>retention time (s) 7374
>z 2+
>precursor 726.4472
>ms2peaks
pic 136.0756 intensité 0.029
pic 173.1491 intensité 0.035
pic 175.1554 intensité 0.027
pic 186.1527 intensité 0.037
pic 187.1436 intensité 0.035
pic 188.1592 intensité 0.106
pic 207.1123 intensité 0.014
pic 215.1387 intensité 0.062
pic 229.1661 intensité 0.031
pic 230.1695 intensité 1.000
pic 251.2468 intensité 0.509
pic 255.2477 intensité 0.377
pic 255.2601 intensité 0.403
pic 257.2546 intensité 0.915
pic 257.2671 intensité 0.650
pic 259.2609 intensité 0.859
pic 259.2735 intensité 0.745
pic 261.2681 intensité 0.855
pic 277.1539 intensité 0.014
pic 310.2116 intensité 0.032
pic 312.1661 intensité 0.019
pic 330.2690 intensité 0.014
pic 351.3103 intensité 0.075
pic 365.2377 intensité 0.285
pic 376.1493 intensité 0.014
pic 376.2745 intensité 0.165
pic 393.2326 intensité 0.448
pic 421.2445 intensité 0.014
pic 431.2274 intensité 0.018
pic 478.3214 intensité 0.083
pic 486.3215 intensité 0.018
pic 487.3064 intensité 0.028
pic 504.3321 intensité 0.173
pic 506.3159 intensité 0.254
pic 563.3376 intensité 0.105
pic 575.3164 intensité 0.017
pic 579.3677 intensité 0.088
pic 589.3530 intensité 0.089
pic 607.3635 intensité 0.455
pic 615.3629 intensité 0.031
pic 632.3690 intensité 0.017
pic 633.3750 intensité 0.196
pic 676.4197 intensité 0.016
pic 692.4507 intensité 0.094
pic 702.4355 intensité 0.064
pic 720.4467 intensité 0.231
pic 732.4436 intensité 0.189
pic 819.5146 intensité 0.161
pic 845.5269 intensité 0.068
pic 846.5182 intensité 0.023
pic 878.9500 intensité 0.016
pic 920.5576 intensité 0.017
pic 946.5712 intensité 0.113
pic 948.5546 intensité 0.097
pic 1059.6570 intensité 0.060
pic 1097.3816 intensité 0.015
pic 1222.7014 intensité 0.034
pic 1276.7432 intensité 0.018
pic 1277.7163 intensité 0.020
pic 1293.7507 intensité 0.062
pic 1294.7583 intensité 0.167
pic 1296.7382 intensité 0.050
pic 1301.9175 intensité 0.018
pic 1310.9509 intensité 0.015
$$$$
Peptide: (+229.16)-YLTIVEQK(+229.16)
Assignment confidence: 99%
Not ruled out: none close
Mods: a TMT 6/10/11-plex tag on the N-terminus and a TMT 6/10/11-plex tag on K8
Elemental formula: C62[13C]8H116N12[15N]2O18
Theoretical neutral mass: 1450.8801 Da
Explained intensity: 41%
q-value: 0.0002
Protein: Hexosyltransferase (MGAL_10B022992, A0A8B6D2Q2)
Location: 376-383
Precursor neutral mass: 1450.880 Da
Stretches of unproven order: none
Labelled peaks: 376.27 y1, 504.33 y2, 633.38 y3, 732.44 y4, 845.53 y5, 946.57 y6, 1059.66 y7, 393.23 b1, 506.32 b2, 607.36 b3, 720.45 b4, 819.51 b5, 948.55 b6, 486.32 y2-H2O, 487.31 y2-NH3, 615.36 y3-H2O, 589.35 b3-H2O, 702.44 b4-H2O, 365.24 a1, 478.32 a2, 579.37 a3, 692.45 a4, 920.56 a6, 136.08 imm Y, 230.17 tag ion

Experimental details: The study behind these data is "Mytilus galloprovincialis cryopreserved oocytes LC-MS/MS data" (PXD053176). Sample organism: Mytilus galloprovincialis. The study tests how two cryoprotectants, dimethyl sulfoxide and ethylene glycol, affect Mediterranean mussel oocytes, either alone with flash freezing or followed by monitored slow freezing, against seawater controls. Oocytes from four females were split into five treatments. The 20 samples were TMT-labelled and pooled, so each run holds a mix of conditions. Experimental condition: material: oocytes; multiplexed conditions: seawater control, DMSO 1.5 M, ethylene glycol 1.5 M, each cryoprotectant with flash freezing or monitored slow freezing; fraction: 5. Proteolysis: trypsin. What were the spectra measured on? LTQ Orbitrap Elite.